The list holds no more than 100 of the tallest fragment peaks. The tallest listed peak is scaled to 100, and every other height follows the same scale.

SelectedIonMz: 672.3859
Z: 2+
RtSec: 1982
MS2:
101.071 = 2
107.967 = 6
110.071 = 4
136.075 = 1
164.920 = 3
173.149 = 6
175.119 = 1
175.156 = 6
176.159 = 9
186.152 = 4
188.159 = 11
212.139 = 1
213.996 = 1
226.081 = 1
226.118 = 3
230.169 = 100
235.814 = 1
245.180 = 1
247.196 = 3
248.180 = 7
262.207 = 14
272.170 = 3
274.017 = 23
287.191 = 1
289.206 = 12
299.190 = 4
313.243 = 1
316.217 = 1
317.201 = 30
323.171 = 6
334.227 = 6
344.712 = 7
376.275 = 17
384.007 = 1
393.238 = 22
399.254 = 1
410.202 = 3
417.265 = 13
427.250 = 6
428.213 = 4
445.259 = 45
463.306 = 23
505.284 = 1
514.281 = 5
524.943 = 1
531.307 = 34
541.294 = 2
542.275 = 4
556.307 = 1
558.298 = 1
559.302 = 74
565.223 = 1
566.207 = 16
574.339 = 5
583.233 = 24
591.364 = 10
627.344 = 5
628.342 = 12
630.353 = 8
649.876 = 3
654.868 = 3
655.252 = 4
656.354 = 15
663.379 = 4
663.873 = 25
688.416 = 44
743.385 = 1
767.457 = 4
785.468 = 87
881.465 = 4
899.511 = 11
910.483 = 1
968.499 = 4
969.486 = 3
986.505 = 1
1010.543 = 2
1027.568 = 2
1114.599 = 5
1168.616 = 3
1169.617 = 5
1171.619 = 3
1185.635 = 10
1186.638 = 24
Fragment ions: {"immonium Q": 101.071, "int. PQ": 226.118, "whole tag": 230.169, "a1": 289.206, "b1": 317.201, "int. PPQ": 323.171, "y4++": 344.712, "y1": 376.275, "y5++": 393.238, "int. PPQS": 410.202, "a2": 417.265, "b2-H2O": 427.250, "b2": 445.259, "y2": 463.306, "y7-H2O++": 505.284, "a3": 531.307, "b3-H2O": 541.294, "b3-NH3": 542.275, "b3": 559.302, "y3-NH3": 574.339, "y3": 591.364, "b4": 656.354, "precursor-H2O++": 663.379, "precursor-NH3++": 663.873, "y4": 688.416, "y5-H2O": 767.457, "y5": 785.468, "b6": 881.465, "y6": 899.511, "b7": 968.499, "y7-NH3": 1010.543, "y7": 1027.568}
First choice: [TMT6plex]-SQNPPQSK[TMT6plex]
Certainty: very strong, 99%
Next best: none
PTMs: a TMT 6/10/11-plex tag on the N-terminus and a TMT 6/10/11-plex tag on K8; Chemical formula: C52[13C]8H100N14[15N]2O18; Mass error: -2.8 ppm; Explained intensity: 70%; Neutral mass: 1342.757 Da

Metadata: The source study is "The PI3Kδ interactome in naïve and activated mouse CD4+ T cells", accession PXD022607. Material from Mus musculus was analysed. Sample conditions: material: CD4+ T cell blasts; extract: streptavidin affinity purification; mixed: p110δ-AviTag vs control pull-down, unstimulated vs TCR-stimulated. Cleavage enzyme: trypsin. Acquisition details: instrument Q Exactive Plus, fragmentation HCD.